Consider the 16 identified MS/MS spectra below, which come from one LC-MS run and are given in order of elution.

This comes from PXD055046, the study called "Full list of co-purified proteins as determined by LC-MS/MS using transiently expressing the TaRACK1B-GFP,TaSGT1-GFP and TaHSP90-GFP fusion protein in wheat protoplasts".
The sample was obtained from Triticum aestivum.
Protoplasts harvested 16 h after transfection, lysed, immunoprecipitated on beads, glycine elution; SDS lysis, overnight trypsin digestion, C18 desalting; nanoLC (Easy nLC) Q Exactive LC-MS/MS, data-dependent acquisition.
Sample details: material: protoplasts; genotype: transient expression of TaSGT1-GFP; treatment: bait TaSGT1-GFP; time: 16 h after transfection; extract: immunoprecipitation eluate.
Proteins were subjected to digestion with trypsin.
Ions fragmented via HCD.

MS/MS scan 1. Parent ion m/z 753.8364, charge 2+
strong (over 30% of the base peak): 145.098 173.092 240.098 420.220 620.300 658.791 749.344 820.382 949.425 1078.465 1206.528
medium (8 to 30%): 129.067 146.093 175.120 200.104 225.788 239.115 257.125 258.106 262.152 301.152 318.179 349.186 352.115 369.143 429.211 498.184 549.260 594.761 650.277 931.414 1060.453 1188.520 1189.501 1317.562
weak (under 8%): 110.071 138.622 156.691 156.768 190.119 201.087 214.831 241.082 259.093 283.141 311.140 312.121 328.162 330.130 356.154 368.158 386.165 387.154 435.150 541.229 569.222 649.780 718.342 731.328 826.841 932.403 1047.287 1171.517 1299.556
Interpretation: TAQQEEAEAEASSR (confident, 99%)
Intensity explained: 82%
Source protein: NAD(P)-binding domain-containing protein (CFC21_086706, A0A9R1IFK8)
Taxon: Triticum aestivum
Fragment matches: 1078.465: y10 | 820.382: y8 | 949.425: y9 | 1206.528: y11 | 620.300: y6 | 749.344: y7 | 658.791: y12-H2O(2+) | 145.098: a2 | 420.220: y4 | 173.092: b2 | 1189.501: y11-NH3 | 549.260: y5 | 301.152: b3 | 257.125: int. QQ | 349.186: y3 | 1060.453: y10-H2O | 200.104: int. AQ | 1317.562: y12-NH3 | 931.414: y9-H2O | 1188.520: y11-H2O | 369.143: int. QEE-H2O | 175.120: y1 | 429.211: b4 | 262.152: y2 | 594.761: y11-H2O(2+) | 330.130: int. EEA | 201.087: int. EA | 368.158: int. QQE-H2O | 387.154: int. QEE | 386.165: int. QQE | 241.082: int. EE-H2O | 259.093: int. EE | 731.328: y7-H2O | 932.403: y9-NH3 | 541.229: b5-NH3 | 312.121: int. EEA-H2O | 328.162: int. AQQ | 283.141: b3-H2O

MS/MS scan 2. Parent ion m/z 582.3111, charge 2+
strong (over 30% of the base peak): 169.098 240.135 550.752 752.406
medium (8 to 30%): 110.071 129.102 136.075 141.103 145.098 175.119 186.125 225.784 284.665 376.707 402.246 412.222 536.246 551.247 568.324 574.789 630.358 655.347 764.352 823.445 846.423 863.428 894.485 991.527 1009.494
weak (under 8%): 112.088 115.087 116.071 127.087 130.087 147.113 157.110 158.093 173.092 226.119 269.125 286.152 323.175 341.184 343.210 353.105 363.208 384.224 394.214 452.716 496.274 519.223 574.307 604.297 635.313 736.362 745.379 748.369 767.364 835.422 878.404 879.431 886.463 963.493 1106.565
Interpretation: TAPAAPSPQPAR (confident, 99%)
Intensity explained: 42%
Fragment matches: 752.406: y7 | 240.135: int. APA | 175.119: y1 | 823.445: y8 | 894.485: y9 | 568.324: y5 | 991.527: y10 | 412.222: b5 | 655.347: y6 | 145.098: a2 | 376.707: y7(2+) | 496.274: y10(2+) | 112.088: immonium R-NH3 | 157.110: y1-H2O | 323.175: b4-H2O | 394.214: b5-H2O | 173.092: b2 | 341.184: b4 | 384.224: a5 | 343.210: y3 | 158.093: y1-NH3

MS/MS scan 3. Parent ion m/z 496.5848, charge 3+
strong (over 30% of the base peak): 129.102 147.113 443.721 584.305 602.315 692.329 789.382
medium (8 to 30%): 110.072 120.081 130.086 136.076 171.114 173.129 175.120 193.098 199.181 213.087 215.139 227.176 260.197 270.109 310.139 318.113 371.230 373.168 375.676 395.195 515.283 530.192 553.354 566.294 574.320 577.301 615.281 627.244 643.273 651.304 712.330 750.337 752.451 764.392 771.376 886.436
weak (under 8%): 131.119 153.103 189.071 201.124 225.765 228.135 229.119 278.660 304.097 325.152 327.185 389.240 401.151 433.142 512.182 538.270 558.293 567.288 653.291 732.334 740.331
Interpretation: KTVEGSPPDGMELK (confident, 99%)
Intensity explained: 67%
Fragment matches: 789.382: y7 | 602.315: b6 | 584.305: b6-H2O | 129.102: y1-H2O | 443.721: y8(2+) | 692.329: y6 | 147.113: y1 | 577.301: y5 | 260.197: y2 | 530.192: int. PDGME | 395.195: y7(2+) | 130.086: y1-NH3 | 627.244: int. PPDGME | 270.109: int. PDG | 515.283: b5 | 643.273: int. PDGMEL | 886.436: y8 | 771.376: y7-H2O | 371.230: y3-H2O | 318.113: int. GME | 213.087: int. PD | 173.129: int. TV-CO | 310.139: int. PPD | 574.320: a6 | 389.240: y3 | 401.151: int. PDGM | 201.124: int. TV | 189.071: int. GM | 433.142: int. DGME | 304.097: int. DGM | 229.119: int. VE

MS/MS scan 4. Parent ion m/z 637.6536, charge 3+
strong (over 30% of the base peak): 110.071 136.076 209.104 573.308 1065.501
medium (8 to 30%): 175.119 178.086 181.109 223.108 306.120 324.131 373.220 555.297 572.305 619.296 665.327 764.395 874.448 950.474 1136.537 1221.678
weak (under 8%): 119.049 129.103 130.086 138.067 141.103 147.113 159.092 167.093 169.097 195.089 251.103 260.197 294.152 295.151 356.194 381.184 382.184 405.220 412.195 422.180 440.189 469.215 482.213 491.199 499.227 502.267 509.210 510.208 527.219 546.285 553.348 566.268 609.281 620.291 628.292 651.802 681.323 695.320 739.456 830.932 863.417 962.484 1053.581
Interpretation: YSGGTSHPAWQSVGHVIK (probable, 90%)
Intensity explained: 33%
Fragment matches: 136.076: immonium Y | 110.071: immonium H | 223.108: a2 | 1221.678: y11 | 874.448: y17(2+) | 830.932: y16(2+) | 251.103: b2 | 147.113: y1 | 129.103: y1-H2O | 159.092: immonium W | 553.348: y5 | 260.197: y2 | 130.086: y1-NH3 | 1053.581: y9

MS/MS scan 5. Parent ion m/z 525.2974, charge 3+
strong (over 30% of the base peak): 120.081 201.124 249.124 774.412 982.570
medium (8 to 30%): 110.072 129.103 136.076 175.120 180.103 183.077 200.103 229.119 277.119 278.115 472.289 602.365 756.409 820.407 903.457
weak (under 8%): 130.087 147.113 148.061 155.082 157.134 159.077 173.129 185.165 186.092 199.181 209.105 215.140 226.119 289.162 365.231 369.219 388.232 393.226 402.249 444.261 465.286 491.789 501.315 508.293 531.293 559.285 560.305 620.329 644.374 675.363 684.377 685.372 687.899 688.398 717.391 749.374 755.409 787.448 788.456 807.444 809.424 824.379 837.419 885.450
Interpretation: AQAIAHPQIIEVQR (probable, 90%)
Intensity explained: 18%
Fragment matches: 982.570: y8 | 110.072: immonium H | 175.120: y1 | 200.103: b2 | 183.077: b2-NH3 | 688.398: y12(2+) 13C | 687.899: y12(2+) | 644.374: y5 | 531.293: y4 | 491.789: y8(2+) | 787.448: precursor(2+) | 402.249: y3
Apparently also in the isolation window: FEGDTLVNR (2+), giving 277.119: b2 | 289.162: y2 | 388.232: y3 | 501.315: y4 | 602.365: y5 | 717.391: y6 | 774.412: y7 | 903.457: y8

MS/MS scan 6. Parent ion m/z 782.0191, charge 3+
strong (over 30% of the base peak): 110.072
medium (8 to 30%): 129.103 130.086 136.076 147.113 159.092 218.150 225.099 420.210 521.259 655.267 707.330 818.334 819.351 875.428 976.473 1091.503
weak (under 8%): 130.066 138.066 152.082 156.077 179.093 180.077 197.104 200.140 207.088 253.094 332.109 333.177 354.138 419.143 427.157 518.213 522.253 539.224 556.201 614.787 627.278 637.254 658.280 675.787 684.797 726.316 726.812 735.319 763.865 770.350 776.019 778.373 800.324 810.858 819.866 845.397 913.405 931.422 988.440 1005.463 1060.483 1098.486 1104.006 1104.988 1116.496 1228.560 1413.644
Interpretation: HSSDEVYLGQHDTPAWTSDAK (confident, 99%)
Intensity explained: 89%
Fragment matches: 110.072: immonium H | 225.099: b2 | 218.150: y2 | 875.428: y8 | 147.113: y1 | 655.267: b6 | 129.103: y1-H2O | 1091.503: y10 | 136.076: immonium Y | 707.330: y6 | 818.334: b7 | 521.259: y5 | 976.473: y9 | 130.086: y1-NH3 | 159.092: immonium W | 420.210: y4 | 1116.496: b10 | 197.104: a2 | 1228.560: y11 | 1413.644: y13 | 614.787: y11(2+) | 684.797: b12(2+) | 735.319: b13(2+) | 253.094: int. HD | 776.019: precursor-H2O(3+) | 556.201: b5 | 931.422: b8 | 333.177: y3 | 658.280: int. PAWTSD | 845.397: y15(2+) | 988.440: b9 | 627.278: b11(2+) | 419.143: int. SSDE | 675.787: b12-H2O(2+) | 637.254: b6-H2O | 1060.483: y19(2+) | 1104.006: y20(2+) | 354.138: int. HDT | 332.109: int. SDE | 200.140: y2-H2O | 427.157: b4 | 800.324: b7-H2O | 726.812: b13-NH3(2+) | 726.316: b13-H2O(2+) | 778.373: y7 | 913.405: b8-H2O | 207.088: b2-H2O | 1098.486: b10-H2O | 763.865: y14(2+) | 810.858: b15-NH3(2+)

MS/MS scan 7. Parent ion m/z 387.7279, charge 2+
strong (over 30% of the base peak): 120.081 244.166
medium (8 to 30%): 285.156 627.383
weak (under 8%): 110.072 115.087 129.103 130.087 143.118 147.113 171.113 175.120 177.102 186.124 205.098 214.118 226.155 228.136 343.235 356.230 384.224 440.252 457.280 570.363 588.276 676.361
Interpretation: FGINVPK (confident, 99%)
Intensity explained: 95%
Fragment matches: 120.081: immonium F | 244.166: y2 | 285.156: int. GIN | 627.383: y6 | 129.103: y1-H2O | 177.102: a2 | 147.113: y1 | 205.098: b2 | 226.155: y2-H2O | 143.118: int. GI-CO | 186.124: int. NV-CO | 171.113: int. GI | 228.136: int. IN | 570.363: y5 | 343.235: y3 | 384.224: int. GINV | 457.280: y4 | 130.087: y1-NH3 | 214.118: int. NV | 440.252: y4-NH3

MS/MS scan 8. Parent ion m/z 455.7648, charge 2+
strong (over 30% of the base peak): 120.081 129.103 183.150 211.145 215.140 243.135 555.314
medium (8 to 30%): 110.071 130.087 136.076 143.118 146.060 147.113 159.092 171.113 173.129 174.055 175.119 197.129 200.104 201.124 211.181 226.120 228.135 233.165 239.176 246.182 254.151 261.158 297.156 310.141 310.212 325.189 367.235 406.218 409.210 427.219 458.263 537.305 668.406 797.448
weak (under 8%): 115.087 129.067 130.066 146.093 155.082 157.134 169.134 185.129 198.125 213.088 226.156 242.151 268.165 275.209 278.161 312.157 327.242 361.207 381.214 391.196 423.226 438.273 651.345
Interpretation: IELPPDVK (confident, 99%)
Intensity explained: 44%
Fragment matches: 555.314: y5 | 243.135: b2 | 215.140: a2 | 129.103: y1-H2O | 147.113: y1 | 310.141: int. PPD | 458.263: y4 | 246.182: y2 | 668.406: y6 | 130.087: y1-NH3 | 537.305: y5-H2O | 409.210: int. PPDV | 797.448: y7 | 278.161: y5(2+) | 423.226: int. LPPD | 312.157: int. PDV | 361.207: y3

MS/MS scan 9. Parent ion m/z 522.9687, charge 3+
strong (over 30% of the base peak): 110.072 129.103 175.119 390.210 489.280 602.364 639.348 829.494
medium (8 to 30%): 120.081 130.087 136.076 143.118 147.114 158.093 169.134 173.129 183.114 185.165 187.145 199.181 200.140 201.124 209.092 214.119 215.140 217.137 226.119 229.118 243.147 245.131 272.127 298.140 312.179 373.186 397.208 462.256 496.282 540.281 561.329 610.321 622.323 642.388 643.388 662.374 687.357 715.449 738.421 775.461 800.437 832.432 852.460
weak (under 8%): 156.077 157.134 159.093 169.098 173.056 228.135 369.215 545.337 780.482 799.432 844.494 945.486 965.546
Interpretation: NKPAEVVNILVTNR (confident, 98%)
Intensity explained: 57%
Fragment matches: 602.364: y5 | 489.280: y4 | 639.348: b6 | 175.119: y1 | 390.210: y3 | 829.494: y7 | 852.460: b8 | 397.208: int. PAEV | 540.281: b5 | 201.124: int. VT | 200.140: int. NI-CO | 715.449: y6 | 298.140: int. PAE | 738.421: b7 | 226.119: b2-NH3 | 173.129: int. VT-CO | 214.119: int. VN | 229.118: int. EV | 243.147: b2 | 496.282: int. PAEVV | 373.186: y3-NH3 | 610.321: int. PAEVVN | 622.323: b6-NH3 | 183.114: int. VT-H2O | 158.093: y1-NH3 | 169.098: int. PA | 965.546: b9 | 228.135: int. NI

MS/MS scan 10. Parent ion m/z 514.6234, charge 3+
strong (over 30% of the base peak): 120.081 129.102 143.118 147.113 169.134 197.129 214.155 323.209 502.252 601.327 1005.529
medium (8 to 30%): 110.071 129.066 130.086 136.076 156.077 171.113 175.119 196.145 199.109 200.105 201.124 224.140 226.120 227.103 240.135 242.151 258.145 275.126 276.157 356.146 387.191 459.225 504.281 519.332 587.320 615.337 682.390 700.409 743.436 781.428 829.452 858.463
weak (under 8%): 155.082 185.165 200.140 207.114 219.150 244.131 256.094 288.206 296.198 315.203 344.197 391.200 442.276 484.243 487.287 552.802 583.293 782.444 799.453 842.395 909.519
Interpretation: QIVPVFDKIPEEK (confident, 99%)
Intensity explained: 74%
Fragment matches: 502.252: y4 | 120.081: immonium F | 129.102: y1-H2O | 169.134: int. VP-CO | 197.129: int. VP | 1005.529: y8 | 323.209: b3-H2O | 601.327: y10(2+) | 147.113: y1 | 214.155: a2 | 258.145: y2-H2O | 276.157: y2 | 700.409: int. PVFDKI | 519.332: b5-H2O | 224.140: b2-H2O | 858.463: y7 | 356.146: int. PEE | 242.151: b2 | 130.086: y1-NH3 | 227.103: int. PE | 587.320: int. PVFDK | 615.337: y5 | 459.225: int. PVFD | 504.281: int. FDKI | 743.436: y6 | 781.428: b7-H2O | 199.109: int. PE-CO | 387.191: y3-H2O | 244.131: int. DK | 344.197: int. PVF | 552.802: y9(2+) | 484.243: y4-H2O | 296.198: int. VPV | 391.200: int. FDK | 909.519: b8-H2O

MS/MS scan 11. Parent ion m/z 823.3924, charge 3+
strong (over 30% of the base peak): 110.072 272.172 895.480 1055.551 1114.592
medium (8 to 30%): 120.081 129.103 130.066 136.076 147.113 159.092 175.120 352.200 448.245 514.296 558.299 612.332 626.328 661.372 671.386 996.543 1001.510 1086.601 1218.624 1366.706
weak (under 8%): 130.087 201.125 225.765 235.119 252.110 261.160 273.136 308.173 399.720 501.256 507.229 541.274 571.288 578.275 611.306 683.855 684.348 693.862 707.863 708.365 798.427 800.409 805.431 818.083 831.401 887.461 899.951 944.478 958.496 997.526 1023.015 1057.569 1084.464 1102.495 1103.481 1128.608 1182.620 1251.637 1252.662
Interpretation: LTHNSFEDGTPSWTPHFLEPR (confident, 99%)
Intensity explained: 46%
Fragment matches: 110.072: immonium H | 895.480: y7 | 272.172: y2 | 626.328: y10-H2O(2+) | 159.092: immonium W | 120.081: immonium F | 175.120: y1 | 1366.706: y11 | 661.372: y5 | 996.543: y8 | 448.245: y7(2+) | 352.200: b3 | 514.296: y4 | 235.119: int. PH | 1102.495: b10 | 683.855: y11(2+) | 1251.637: y10-H2O | 798.427: y6 | 399.720: y6(2+) | 1182.620: y9 | 1084.464: b10-H2O | 252.110: int. HN | 261.160: int. FL

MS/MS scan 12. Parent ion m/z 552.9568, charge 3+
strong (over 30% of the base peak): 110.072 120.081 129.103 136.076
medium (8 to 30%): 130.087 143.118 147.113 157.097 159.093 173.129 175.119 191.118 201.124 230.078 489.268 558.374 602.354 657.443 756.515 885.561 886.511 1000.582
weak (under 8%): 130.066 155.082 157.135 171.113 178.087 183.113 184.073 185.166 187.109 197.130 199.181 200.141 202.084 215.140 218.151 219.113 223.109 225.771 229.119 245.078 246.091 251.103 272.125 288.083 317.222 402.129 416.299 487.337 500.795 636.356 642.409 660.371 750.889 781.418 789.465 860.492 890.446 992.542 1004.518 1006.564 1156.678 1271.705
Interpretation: GVNDDGVDEVVAALRK (confident, 99%)
Intensity explained: 42%
Fragment matches: 129.103: a2 | 1000.582: y9 | 657.443: y6 | 558.374: y5 | 147.113: y1 | 157.097: b2 | 130.087: y1-NH3 | 756.515: y7 | 885.561: y8 | 487.337: y4 | 500.795: y9(2+) | 288.083: int. DDG | 1156.678: y11 | 402.129: int. NDDG | 200.141: y3-NH3(2+) | 272.125: int. DGV | 416.299: y3 | 750.889: y14(2+) | 636.356: y12(2+) | 1271.705: y12

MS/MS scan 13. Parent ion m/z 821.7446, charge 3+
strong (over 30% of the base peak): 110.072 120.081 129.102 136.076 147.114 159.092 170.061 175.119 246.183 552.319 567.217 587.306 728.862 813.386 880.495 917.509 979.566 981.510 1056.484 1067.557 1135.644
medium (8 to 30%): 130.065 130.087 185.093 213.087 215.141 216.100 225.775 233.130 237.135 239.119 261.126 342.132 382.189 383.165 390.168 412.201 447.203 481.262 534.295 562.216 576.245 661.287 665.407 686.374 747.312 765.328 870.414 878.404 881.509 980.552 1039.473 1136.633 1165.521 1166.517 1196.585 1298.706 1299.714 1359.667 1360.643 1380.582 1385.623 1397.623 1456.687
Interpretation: HDEGQPTITGEYGVVNTLYLTR (confident, 99%)
Intensity explained: 32%
Fragment matches: 136.076: immonium Y | 110.072: immonium H | 567.217: b5 | 979.566: y8 | 175.119: y1 | 880.495: y7 | 1135.644: y10 | 552.319: y4 | 878.404: b8 | 765.328: b7 | 534.295: y4-H2O | 1385.623: b13 | 1166.517: b11 13C | 1165.521: b11 | 747.312: b7-H2O | 383.165: b7(2+) | 1299.714: y11 13C | 665.407: y5 | 1298.706: y11

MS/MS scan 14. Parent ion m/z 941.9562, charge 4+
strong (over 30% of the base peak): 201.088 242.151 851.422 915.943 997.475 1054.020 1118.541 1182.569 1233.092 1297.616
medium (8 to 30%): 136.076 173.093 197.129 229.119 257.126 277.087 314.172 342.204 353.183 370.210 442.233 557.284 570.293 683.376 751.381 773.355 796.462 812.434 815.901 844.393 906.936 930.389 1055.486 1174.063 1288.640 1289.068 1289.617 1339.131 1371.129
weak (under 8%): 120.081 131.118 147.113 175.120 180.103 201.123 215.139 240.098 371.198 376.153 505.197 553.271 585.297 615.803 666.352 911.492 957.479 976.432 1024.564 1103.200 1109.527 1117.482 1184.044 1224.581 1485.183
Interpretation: AELQQLLDLM[Oxidation]ETQELYEAEGRPYALASETSHGR (confident, 99%)
Intensity explained: 84%
Fragment matches: 997.475: y18(2+) | 915.943: y17(2+) | 1054.020: y19(2+) | 1118.541: y20(2+) | 851.422: y16(2+) | 201.088: b2 | 1182.569: y21(2+) | 1233.092: y22(2+) | 1297.616: y23(2+) | 242.151: int. LQ | 751.381: y14(2+) | 815.901: y15(2+) | 1288.640: y12 | 683.376: b6 | 570.293: b5 | 314.172: b3 | 1371.129: y24(2+) | 370.210: int. LQQ | 773.355: y7 | 1174.063: y21-NH3(2+) | 277.087: int. M[Oxidation]E | 342.204: int. LLD | 173.093: a2 | 136.076: immonium Y | 844.393: y8 | 557.284: y5 | 442.233: b4 | 796.462: b7 | 257.126: int. QQ | 1339.131: y24-CH4SO(2+) | 906.936: y17-H2O(2+) | 229.119: int. LD | 376.153: int. DLM[Oxidation] | 911.492: b8 | 1109.527: y20-H2O(2+) | 666.352: b6-NH3 | 175.120: y1 | 1485.183: y26(2+) | 1024.564: b9 | 201.123: int. LD-CO | 505.197: int. DLM[Oxidation]E | 1224.581: y22-NH3(2+) | 957.479: y9

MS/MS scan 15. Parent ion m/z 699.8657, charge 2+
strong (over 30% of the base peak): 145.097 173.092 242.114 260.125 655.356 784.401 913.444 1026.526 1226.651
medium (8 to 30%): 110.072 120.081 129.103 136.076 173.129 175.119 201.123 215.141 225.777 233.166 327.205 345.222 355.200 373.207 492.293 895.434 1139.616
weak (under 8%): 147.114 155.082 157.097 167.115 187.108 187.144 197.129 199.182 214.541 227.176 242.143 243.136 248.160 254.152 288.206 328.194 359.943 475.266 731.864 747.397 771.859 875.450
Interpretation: TASLLEEYFGIR (confident, 99%)
Intensity explained: 86%
Fragment matches: 913.444: y7 | 1026.526: y8 | 145.097: a2 | 173.092: b2 | 242.114: b3-H2O | 784.401: y6 | 1226.651: y10 | 260.125: b3 | 655.356: y5 | 120.081: immonium F | 173.129: int. SL-CO | 355.200: b4-H2O | 345.222: y3 | 175.119: y1 | 1139.616: y9 | 201.123: int. SL | 492.293: y4 | 895.434: y7-H2O | 373.207: b4 | 136.076: immonium Y | 215.141: int. LE-CO | 475.266: y4-NH3 | 328.194: y3-NH3 | 243.136: int. LE | 199.182: int. LL-CO | 288.206: y2 | 227.176: int. LL | 155.082: b2-H2O

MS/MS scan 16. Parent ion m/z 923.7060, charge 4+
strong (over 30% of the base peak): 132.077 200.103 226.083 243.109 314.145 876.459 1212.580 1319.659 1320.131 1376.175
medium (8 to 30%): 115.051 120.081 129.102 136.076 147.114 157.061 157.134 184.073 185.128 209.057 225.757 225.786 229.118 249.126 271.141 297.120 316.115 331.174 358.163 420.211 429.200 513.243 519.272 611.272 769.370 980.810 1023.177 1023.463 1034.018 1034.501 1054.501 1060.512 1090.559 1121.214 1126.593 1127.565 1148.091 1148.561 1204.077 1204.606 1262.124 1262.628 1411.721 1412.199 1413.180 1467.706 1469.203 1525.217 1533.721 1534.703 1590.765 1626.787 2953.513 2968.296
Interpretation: NQAQALEDALDVEDLEADKRPEDLMLSYVSGEK (probable, 90%)
Intensity explained: 60%
Fragment matches: 243.109: b2 | 876.459: y15(2+) | 226.083: b2-NH3 | 1212.580: y21(2+) | 314.145: b3 | 1376.175: y24(2+) | 200.103: int. QA | 1090.559: y19(2+) | 1262.628: y22(2+) 13C | 271.141: int. AQA | 1469.203: y26(2+) | 297.120: b3-NH3 | 1533.721: y27(2+) | 429.200: int. ALED | 136.076: immonium Y | 147.114: y1 | 1262.124: y22(2+) | 420.211: y4 | 519.272: y5 | 1126.593: y10 | 157.134: int. AL-CO | 129.102: y1-H2O | 316.115: int. EDA | 358.163: int. LED | 185.128: int. AL | 1204.077: y21-NH3(2+) | 769.370: y7 | 1060.512: y28(3+) | 513.243: b5 | 1525.217: y27-NH3(2+) | 1034.018: y18(2+) | 229.118: int. LD | 1467.706: y13 | 1054.501: b10